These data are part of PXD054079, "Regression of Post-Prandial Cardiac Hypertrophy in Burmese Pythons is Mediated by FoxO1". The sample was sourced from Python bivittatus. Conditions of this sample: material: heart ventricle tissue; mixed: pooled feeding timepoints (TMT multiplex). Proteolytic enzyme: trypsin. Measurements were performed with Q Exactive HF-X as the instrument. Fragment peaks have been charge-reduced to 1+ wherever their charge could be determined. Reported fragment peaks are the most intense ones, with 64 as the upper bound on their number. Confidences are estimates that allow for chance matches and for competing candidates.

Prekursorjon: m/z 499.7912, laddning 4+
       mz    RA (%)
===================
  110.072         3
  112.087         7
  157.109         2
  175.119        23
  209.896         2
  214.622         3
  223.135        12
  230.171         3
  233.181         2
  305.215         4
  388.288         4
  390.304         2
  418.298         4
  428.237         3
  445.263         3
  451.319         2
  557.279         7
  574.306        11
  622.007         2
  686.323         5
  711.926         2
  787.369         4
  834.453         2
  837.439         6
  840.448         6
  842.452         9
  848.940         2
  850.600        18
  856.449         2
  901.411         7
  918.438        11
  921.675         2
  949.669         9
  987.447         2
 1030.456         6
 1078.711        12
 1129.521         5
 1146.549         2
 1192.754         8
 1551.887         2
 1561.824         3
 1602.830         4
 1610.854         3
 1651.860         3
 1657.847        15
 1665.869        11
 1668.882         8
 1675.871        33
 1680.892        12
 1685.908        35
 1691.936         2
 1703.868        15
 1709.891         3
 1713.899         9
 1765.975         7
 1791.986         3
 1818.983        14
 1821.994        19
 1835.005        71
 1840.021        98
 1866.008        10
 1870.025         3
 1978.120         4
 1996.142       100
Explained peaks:
112.087: R-NH3 immonium
157.109: y1-H2O
175.119: y1
214.622: y3-NH3++
223.135: y3++
305.215: intact tag
390.304: a1
418.298: b1
428.237: y3-NH3
445.263: y3
557.279: y4-NH3
574.306: y4
686.323: y5-NH3
711.926: b7++
787.369: y6-NH3
850.600: b2
901.411: y7-NH3
918.438: y7
921.675: a3
949.669: b3
1030.456: y8-NH3
1078.711: b4
1129.521: y9-NH3
1146.549: y9
1192.754: b5
1551.887: b8
1561.824: y10-NH3
1996.142: p
Possible sequences:
1) [TMTpro]-IK[TMTpro]VENTEENRR, probability 99%
Theoretical neutral mass: 1995.1358 Da
Mass error: -0.1 ppm
Intensity explained: 39%
Measured neutral mass: 1995.136 Da
Order not shown by the fragments: T6-E7, N9-R10